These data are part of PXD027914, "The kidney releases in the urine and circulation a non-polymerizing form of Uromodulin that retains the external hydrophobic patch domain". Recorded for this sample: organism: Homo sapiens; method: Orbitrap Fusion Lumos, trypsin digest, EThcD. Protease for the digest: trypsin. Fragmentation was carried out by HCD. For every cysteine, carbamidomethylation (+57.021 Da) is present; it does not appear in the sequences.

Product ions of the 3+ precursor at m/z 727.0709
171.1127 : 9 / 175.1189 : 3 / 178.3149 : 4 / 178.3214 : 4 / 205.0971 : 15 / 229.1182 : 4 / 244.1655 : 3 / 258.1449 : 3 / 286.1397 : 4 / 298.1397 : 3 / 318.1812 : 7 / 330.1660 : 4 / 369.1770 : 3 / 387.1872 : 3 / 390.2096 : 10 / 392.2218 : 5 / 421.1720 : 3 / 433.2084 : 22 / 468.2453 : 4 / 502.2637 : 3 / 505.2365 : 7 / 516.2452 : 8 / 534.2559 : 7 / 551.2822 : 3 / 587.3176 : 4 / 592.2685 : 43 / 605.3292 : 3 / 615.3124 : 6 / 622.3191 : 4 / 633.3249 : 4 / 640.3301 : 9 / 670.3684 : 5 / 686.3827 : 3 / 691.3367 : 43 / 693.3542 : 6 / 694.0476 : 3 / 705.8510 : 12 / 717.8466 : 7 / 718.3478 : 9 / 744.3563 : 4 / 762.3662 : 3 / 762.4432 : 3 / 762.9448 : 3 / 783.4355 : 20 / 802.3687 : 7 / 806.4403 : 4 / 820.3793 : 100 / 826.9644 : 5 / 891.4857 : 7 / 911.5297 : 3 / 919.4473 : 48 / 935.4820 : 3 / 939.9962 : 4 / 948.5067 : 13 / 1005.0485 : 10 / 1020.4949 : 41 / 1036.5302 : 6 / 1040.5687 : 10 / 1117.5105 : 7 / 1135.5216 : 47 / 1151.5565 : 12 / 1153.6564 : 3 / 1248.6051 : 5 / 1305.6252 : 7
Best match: VALNEELEKIEKPAGISNPK
How sure: 0.90
Modifications: none
Formula: C96H163N25O32
Explained intensity: 16%
Neutral mass: 2178.191 Da
Residues whose order the peaks leave open: L7-K9, A14-N18, P19-K20
Assignments: 244.1655 y2, 686.3827 y7, 783.4355 y8, 392.2218 y8^2, 911.5297 y9, 1040.5687 y10, 1153.6564 y11, 762.4432 y14^2, 826.9644 y15^2, 891.4857 y16^2, 948.5067 y17^2, 1005.0485 y18^2, 670.3684 y18^3, 694.0476 y19^3, 171.1127 b2, 939.9962 y17-17^2, 762.9448 y14^2+i
Another precursor seems to contribute: FGLDTVEVSDNTR/2 at m/z 726.85, with 175.1189 y1, 205.0971 b2, 318.1812 b3, 390.2096 y3, 433.2084 b4, 505.2365 y4, 534.2559 b5, 592.2685 y5, 633.3249 b6, 691.3367 y6, 762.3662 b7, 820.3793 y7, 919.4473 y8, 1020.4949 y9, 1135.5216 y10, 1248.6051 y11, 1305.6252 y12